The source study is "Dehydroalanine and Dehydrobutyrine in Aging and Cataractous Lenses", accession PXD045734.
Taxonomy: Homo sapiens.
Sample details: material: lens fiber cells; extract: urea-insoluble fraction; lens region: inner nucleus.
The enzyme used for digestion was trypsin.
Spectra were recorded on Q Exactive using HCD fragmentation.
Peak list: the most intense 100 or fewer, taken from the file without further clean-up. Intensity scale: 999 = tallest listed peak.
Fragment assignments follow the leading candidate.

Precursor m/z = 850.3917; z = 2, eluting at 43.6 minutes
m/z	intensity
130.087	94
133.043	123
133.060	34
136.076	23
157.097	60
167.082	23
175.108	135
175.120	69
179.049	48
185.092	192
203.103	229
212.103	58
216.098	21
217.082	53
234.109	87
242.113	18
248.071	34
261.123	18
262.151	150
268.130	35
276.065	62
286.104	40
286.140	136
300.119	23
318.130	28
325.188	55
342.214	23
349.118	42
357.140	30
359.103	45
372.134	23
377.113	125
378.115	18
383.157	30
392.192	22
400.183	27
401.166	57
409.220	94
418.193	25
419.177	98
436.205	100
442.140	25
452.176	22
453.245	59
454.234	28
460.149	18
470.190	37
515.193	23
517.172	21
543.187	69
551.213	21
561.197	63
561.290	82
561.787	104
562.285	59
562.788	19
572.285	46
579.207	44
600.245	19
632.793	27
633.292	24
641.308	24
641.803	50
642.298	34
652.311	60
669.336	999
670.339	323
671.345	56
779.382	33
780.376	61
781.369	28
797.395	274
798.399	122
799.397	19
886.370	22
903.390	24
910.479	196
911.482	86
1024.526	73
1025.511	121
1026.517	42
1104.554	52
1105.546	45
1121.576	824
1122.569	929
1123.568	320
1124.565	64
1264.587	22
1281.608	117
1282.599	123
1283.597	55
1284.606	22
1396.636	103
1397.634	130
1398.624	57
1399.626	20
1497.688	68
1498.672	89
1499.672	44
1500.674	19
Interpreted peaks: 175.120 y1; 262.151 y2; 409.220 y3; 572.285 y4; 669.336 y5; 797.395 y6; 910.479 y7; 1024.526 y8; 1121.576 y9; 561.290 y9^2; 1281.608 y10; 641.308 y10^2; 1396.636 y11; 1497.688 y12; 203.103 b2; 419.177 b4; 579.207 b5; 903.390 b8; 392.192 y3-NH3; 652.311 y5-NH3; 779.382 y6-H2O; 780.376 y6-NH3; 1104.554 y9-NH3; 1264.587 y10-NH3; 632.793 y10-NH3^2; 185.092 b2-H2O; 286.140 b3-H2O; 401.166 b4-H2O; 561.197 b5-H2O; 886.370 b8-NH3; 175.108 a2; 551.213 a5; 212.103 internal-PN; 217.082 internal-TD; 248.071 internal-DC[Carbamidomethyl]-CO; 261.123 internal-PY; 276.065 internal-DC[Carbamidomethyl]; 300.119 internal-TTD-H2O; 318.130 internal-TTD; 325.188 internal-PNL; 359.103 internal-TDC[Carbamidomethyl]-H2O; 372.134 internal-C[Carbamidomethyl]PN; 377.113 internal-TDC[Carbamidomethyl]; 453.245 internal-PNLQ; 133.043 C(cam) immonium; 136.076 Y immonium; 378.115 internal-TDC[Carbamidomethyl] M+1; 561.787 y9^2 M+1; 562.285 y9^2 M+2; 562.788 y9^2 M+3; 633.292 y10-NH3^2 M+1; 670.339 y5 M+1; 671.345 y5 M+2; 798.399 y6 M+1; 799.397 y6 M+2; 911.482 y7 M+1; 1122.569 y9 M+1; 1123.568 y9 M+2; 1124.565 y9 M+3; 1397.634 y11 M+1
Possible identities: {"TTTDC[Carbamidomethyl]PNLQPYFSR": 0.99}
Calculated mass: 1698.7672 Da
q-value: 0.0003
From protein: Gamma-crystallin C (CRYGC, P07315)
Residues: 19-32
Species: Homo sapiens
Observed mass: 1698.769 Da